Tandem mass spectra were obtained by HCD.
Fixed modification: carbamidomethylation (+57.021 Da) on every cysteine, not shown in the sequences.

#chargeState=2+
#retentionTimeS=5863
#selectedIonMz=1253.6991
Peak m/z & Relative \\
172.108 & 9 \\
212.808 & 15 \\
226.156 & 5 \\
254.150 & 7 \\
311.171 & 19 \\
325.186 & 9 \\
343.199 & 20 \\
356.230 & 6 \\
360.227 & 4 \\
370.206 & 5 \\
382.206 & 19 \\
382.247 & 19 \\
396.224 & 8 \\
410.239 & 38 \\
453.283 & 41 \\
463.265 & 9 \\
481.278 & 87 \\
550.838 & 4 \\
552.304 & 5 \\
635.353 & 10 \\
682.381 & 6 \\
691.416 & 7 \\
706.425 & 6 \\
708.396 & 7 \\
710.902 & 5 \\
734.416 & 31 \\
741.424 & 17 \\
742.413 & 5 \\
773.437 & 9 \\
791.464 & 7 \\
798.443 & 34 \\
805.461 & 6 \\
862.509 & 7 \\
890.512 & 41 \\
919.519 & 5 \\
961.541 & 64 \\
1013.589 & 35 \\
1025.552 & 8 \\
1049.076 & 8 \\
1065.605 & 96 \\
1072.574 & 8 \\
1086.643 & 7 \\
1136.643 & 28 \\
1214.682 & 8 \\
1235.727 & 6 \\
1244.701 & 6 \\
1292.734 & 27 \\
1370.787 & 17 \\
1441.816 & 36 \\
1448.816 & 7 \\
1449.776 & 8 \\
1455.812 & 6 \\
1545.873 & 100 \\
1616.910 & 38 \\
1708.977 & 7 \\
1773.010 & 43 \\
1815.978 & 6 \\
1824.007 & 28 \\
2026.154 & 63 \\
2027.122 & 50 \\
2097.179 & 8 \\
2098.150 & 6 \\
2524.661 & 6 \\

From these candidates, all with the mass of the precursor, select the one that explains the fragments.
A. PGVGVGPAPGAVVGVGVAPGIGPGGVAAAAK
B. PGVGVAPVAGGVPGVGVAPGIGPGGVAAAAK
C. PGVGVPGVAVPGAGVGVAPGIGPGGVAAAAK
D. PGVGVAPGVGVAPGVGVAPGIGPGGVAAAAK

PGVGVAPGVGVAPGVGVAPGIGPGGVAAAAK, candidate D.

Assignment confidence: strong, 90%
Fragment matches: y4+ = 360.23, y9+ = 741.42, y10+ = 798.44, y13+ = 1065.61, y14+ = 1136.64, y15+ = 1235.73, y16+ = 1292.73, y18+ = 1448.82, y19+ = 1545.87, y19++ = 773.44, y20+ = 1616.91, y22+ = 1773.01, y25+ = 2026.15, y25++ = 1013.59, y26+ = 2097.18, b3+ = 254.15, b4+ = 311.17, b5+ = 410.24, b6+ = 481.28, b8+ = 635.35, b9+ = 734.42, b11+ = 890.51, b12+ = 961.54, b15+ = 1214.68, b17+ = 1370.79, b18+ = 1441.82, b21+ = 1708.98, y4-NH3+ = 343.20, b6-H2O+ = 463.27, a3+ = 226.16, a5+ = 382.25, a6+ = 453.28, a9+ = 706.43, a11+ = 862.51, prec-H2O++ = 1244.70, int GVAP = 325.19, int PGGVA = 382.21